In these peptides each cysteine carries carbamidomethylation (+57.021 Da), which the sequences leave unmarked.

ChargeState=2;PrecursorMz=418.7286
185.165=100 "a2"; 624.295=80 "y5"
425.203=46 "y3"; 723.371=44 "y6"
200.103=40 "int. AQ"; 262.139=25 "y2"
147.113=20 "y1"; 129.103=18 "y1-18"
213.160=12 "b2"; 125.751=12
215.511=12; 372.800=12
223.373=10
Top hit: IVAQYDK 95%
Modified residues: none
Formula: C38H61N9O12
Error: -1.6 ppm
Explained intensity: 89%
Backbone bonds with an ion: 5 of 6
Residues whose order the peaks leave open: A3-Q4

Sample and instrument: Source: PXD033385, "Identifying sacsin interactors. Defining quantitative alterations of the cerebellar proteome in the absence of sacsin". Species in the dataset: Homo sapiens and Mus musculus. Conditions of this sample: strain: C57BL/6; material: cerebellum; genotype: wild type; extract: whole tissue lysate (8 M urea); method: Orbitrap Exploris 480. Protein cleavage by trypsin. Fragmentation used: HCD.